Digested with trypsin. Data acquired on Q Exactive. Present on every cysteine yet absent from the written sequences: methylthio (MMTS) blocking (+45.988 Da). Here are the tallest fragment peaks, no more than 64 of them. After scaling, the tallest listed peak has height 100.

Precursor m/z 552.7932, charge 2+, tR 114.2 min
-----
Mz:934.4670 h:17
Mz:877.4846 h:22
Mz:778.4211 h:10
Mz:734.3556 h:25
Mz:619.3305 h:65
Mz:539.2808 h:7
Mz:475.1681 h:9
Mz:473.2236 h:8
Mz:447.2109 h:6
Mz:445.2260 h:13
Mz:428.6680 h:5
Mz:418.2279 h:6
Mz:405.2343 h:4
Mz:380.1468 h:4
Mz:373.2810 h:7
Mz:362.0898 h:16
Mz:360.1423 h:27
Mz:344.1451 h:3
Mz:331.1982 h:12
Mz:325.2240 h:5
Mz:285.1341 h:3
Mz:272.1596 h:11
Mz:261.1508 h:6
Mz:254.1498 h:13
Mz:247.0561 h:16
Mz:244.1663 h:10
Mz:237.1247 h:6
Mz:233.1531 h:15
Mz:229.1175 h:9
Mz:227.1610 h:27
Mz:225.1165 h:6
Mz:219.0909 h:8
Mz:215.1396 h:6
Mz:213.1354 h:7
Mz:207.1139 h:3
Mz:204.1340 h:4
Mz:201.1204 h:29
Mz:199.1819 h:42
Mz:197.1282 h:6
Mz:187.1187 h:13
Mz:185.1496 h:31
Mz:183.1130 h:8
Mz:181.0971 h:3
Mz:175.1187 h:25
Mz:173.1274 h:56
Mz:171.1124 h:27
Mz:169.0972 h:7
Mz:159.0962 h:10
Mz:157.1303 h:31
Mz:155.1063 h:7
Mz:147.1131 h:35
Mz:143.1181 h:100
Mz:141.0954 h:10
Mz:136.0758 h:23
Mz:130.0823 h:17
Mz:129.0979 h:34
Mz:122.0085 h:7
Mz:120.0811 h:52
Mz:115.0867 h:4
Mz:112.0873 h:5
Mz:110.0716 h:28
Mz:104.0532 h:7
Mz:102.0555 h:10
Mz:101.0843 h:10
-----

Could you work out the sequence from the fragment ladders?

For precursor m/z 552.7932 and charge 2+: neutral mass 1103.572 Da.

The y ions, taken from the C-terminus, build up from water plus a proton (19.018):
y1 147.1131: +128.0953 = K
y3 373.2810: +226.1679 = possibly L/I + L/I
y5 619.3305: +246.0495 = a gap (could be C(+45.99) + P, or D + M, in either order)
y6 734.3556: +115.0251 = D
y8 934.4670: +200.1114 = a gap (could be L/I + S, or T + V, in either order)
Spacing between the final y ion and MH+: 170.11 = a gap (could be A + V, or G + L/I, in either order)

The b ions, taken from the N-terminus, build up from a proton (1.007):
b2 171.1124: +170.1051 = a gap (could be A + V, or G + L/I, in either order)
b3 272.1596: +101.0472 = T

b 272.1596 plus y 734.3556 differs from the neutral mass plus two protons by 99.07 = V

That gives [170.1051]TVD[246.0495][226.1679]K; these steps do not settle the rest.

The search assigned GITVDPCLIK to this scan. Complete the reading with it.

GI accounts for the 170.1051 gap (calc. 170.106).
PC[+45.9877] accounts for the 246.0495 gap (calc. 246.050).
LI accounts for the 226.1679 gap (calc. 226.168).
The peptide's calculated mass is 1103.572 Da.

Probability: 0.99
Fragment assignments:
143.1181: a2
147.1131: y1
171.1124: b2
244.1663: a3
254.1498: b3-H2O
272.1596: b3
360.1423: internal-PCL
373.2810: y3
473.2236: internal-PCLI
475.1681: internal-DPCL
619.3305: y5
734.3556: y6
934.4670: y8